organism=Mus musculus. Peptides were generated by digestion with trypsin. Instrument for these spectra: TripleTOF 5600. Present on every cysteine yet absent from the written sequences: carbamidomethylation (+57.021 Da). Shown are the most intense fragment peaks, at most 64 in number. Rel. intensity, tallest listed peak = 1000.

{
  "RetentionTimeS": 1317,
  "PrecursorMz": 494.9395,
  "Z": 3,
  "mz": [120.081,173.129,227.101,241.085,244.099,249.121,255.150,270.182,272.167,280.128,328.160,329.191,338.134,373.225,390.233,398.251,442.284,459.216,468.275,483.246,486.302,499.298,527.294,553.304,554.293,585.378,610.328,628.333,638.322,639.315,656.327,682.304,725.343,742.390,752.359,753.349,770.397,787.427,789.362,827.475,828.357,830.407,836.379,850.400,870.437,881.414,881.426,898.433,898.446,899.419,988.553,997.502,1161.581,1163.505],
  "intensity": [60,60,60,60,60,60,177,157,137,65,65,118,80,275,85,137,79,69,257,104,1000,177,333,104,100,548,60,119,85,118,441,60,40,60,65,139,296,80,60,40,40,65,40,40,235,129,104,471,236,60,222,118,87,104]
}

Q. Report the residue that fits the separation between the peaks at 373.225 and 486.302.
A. Subtraction gives 113.077, which matches the residue mass of leucine or isoleucine (L/I) (113.084).

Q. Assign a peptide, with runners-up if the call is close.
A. RLQEENQVITPR (near certain, 99%)

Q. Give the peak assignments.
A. y2 = 272.167, y3 = 373.225, b3 = 398.251, y4 = 486.302, a4 = 499.298, b4 = 527.294, y5 = 585.378, b5-H2O = 638.322, b5-NH3 = 639.315, b5 = 656.327, b6-H2O = 752.359, b6-NH3 = 753.349, y7 = 827.475, a7 = 870.437, b7-NH3 = 881.414, b7 = 898.433, b8 = 997.502

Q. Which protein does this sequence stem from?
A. Villin-1 (Vil1, Q62468), residues 609 to 620.

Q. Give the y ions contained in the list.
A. y2, y3, y4, y5 and y7.

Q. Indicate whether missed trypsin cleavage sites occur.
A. Cleavage did not occur after R1; the total is 1.